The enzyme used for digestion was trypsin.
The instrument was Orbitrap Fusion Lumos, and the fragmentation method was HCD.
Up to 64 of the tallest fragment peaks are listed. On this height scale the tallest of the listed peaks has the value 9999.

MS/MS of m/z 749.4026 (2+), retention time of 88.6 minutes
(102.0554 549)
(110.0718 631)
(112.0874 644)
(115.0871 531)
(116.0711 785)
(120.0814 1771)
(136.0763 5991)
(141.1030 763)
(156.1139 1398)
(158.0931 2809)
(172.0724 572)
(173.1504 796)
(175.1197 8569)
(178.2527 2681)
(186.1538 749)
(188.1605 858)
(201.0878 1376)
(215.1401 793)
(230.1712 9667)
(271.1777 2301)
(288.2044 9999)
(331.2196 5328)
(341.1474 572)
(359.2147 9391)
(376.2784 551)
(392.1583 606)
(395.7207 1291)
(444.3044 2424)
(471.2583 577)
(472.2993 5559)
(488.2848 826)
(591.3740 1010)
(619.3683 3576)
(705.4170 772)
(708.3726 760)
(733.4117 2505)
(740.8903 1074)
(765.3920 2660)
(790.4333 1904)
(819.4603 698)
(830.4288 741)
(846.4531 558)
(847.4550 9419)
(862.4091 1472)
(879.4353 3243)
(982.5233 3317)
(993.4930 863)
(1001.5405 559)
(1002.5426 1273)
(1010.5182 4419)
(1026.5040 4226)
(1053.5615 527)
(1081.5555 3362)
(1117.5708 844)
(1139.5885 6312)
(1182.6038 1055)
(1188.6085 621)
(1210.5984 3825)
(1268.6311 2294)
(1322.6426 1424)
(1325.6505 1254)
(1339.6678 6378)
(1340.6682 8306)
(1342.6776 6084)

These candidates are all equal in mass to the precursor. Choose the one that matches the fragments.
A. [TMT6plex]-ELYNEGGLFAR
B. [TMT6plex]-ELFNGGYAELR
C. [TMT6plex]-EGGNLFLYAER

Answer: B

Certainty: 0.99
Assignments: Imm-E 102.0554 | Imm-R-17 112.0874 | Imm-F 120.0814 | Imm-Y 136.0763 | y1-17 158.0931 | int. NG 172.0724 | y1 175.1197 | int. AE 201.0878 | cleaved tag 230.1712 | y2-17 271.1777 | y2 288.2044 | a1 331.2196 | b1 359.2147 | int. NGGY 392.1583 | a2 444.3044 | y4-17 471.2583 | b2 472.2993 | y4 488.2848 | a3 591.3740 | b3 619.3683 | a4 705.4170 | y6 708.3726 | b4 733.4117 | prec-17(2+) 740.8903 | y7 765.3920 | b5 790.4333 | a6 819.4603 | b6-17 830.4288 | b6 847.4550 | y8-17 862.4091 | y8 879.4353 | a7 982.5233 | b7-17 993.4930 | b7 1010.5182 | y9 1026.5040 | a8 1053.5615 | b8 1081.5555 | y10 1139.5885 | a9 1182.6038 | b9 1210.5984